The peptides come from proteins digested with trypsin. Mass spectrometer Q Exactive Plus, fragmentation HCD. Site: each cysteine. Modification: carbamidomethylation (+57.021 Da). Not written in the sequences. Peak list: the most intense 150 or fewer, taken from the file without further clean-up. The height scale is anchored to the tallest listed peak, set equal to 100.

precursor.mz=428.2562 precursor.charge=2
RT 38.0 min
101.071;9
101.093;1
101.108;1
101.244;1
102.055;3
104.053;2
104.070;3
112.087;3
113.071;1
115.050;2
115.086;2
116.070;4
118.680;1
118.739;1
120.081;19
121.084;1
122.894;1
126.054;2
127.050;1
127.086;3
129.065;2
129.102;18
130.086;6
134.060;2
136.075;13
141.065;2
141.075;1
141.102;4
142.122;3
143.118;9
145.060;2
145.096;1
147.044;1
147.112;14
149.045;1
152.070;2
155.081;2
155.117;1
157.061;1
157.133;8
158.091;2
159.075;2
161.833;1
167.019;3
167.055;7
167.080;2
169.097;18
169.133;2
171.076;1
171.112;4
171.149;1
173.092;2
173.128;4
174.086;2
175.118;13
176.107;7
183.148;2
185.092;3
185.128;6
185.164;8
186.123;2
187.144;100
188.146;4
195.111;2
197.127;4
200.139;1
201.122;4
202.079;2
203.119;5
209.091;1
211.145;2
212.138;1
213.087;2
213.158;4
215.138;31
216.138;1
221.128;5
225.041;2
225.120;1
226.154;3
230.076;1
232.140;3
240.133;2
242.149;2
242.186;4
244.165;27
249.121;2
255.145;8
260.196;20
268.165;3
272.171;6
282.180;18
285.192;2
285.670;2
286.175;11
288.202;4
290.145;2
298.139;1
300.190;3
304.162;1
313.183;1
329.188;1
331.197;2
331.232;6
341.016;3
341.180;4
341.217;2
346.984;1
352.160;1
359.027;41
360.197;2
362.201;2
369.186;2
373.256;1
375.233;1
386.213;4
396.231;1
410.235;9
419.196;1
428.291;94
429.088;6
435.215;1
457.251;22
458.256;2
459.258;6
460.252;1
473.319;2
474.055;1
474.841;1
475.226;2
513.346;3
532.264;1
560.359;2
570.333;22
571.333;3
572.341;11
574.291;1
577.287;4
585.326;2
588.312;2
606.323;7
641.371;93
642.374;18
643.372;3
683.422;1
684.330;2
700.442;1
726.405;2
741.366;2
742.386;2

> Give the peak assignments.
{"175.118": "y1", "272.171": "y2", "386.213": "y3", "457.251": "y4", "570.333": "y5", "285.670": "y5(2+)", "641.371": "y6", "215.138": "b2", "286.175": "b3", "158.091": "y1-NH3", "255.145": "y2-NH3", "369.186": "y3-NH3", "197.127": "b2-H2O", "268.165": "b3-H2O", "187.144": "a2", "157.133": "internal LA-CO", "185.128": "internal LA", "112.087": "immonium R-NH3", "188.146": "a2 M+1", "458.256": "y4 M+1", "571.333": "y5 M+1", "642.374": "y6 M+1", "643.372": "y6 M+2"}

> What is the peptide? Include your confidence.
1. TLALANPR [near certain]

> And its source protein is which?
Serine aminopeptidase S33 domain-containing protein (AXG93_673s1440, A0A176WIL4), residues 360 to 367.